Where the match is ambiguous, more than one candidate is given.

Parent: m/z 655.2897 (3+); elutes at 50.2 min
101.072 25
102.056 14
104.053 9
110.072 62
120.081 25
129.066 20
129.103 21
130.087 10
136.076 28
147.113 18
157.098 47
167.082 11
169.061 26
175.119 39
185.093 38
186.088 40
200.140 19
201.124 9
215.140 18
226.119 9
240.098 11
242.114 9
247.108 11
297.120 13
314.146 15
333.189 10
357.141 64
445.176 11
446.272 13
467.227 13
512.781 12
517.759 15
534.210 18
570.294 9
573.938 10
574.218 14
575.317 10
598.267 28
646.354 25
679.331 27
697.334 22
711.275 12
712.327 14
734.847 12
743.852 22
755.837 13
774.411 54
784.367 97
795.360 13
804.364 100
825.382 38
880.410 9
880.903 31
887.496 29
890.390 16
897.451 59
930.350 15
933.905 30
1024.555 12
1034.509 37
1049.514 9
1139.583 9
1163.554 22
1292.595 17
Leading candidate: PSGDPSMEEHLSVMYER (99%)
PTMs: none; Monoisotopic mass: 1962.8452 Da; Mass error: +1.1 ppm; Protein match: Uncharacterized protein C6orf136 (C6orf136, Q5SQH8); Protein's organism: Homo sapiens; Residues whose order the peaks leave open: Y15-E16
Peak assignments: 175.119 y1, 467.227 y3, 598.267 y4, 697.334 y5, 784.367 y6, 897.451 y7, 1034.509 y8, 517.759 y8++, 1163.554 y9, 1292.595 y10, 712.327 y11++, 755.837 y12++, 804.364 y13++, 890.390 y15++, 933.905 y16++, 185.093 b2, 242.114 b3, 357.141 b4, 930.350 b9, 534.210 b10++, 679.331 y5-H2O, 795.360 y13-H2O++, 167.082 b2-H2O, 157.098 a2, 201.124 int(LS), 445.176 int(PSME), 574.218 int(PSMEE), 711.275 int(PSMEEH), 102.056 Imm-E, 104.053 Imm-M, 110.072 Imm-H, 136.076 Imm-Y

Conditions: The sample under study is from Homo sapiens. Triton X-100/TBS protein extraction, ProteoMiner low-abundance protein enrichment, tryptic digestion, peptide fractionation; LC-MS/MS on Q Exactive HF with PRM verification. The sample: material: kidney tissue; method: LC-MS/MS, Q Exactive HF. The experiment used HCD for fragmentation.